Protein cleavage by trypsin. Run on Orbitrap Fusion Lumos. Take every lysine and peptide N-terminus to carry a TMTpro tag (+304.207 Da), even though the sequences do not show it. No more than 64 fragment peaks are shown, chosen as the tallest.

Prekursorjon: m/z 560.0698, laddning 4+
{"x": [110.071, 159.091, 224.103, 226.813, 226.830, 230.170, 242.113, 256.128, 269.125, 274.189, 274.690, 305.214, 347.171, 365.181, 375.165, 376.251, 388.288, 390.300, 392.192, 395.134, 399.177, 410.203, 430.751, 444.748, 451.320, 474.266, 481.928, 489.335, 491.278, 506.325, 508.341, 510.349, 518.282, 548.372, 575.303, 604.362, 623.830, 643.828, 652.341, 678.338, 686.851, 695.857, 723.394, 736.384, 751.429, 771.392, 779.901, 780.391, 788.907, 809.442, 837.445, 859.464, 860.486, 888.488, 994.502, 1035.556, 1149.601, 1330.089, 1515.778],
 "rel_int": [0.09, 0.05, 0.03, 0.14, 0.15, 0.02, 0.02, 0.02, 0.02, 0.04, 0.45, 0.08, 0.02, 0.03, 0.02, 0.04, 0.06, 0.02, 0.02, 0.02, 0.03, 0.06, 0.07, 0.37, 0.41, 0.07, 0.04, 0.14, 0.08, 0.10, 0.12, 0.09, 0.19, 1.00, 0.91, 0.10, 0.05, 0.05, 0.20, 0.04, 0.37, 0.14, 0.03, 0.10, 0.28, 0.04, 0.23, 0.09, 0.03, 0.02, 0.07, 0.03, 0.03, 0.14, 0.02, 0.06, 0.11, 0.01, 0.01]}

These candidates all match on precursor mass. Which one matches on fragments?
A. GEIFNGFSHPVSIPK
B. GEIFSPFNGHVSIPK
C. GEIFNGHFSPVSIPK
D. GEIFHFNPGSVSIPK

D - GEIFHFNPGSVSIPK. b and y ions matched to peaks: 8 for A, 8 for B, 8 for C and 16 for D.

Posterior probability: 0.99
Explained peaks:
548.37  y2
575.30  b7++
274.69  y2++
451.32  y1
686.85  b10-H2O++
444.75  b5++
751.43  b4
779.90  b12-H2O++
652.34  b9++
518.28  b6++
695.86  b10++
888.49  b5
1149.60  b7
604.36  b3
736.38  b11-H2O++
780.39  b12-NH3++
110.07  Imm-H
305.21  tag ion
491.28  b2
1035.56  b6
623.83  b8++
643.83  b9-NH3++
788.91  b12++
224.10  internal PGS-H2O
399.18  internal HFN
242.11  internal PGS
269.13  internal NPG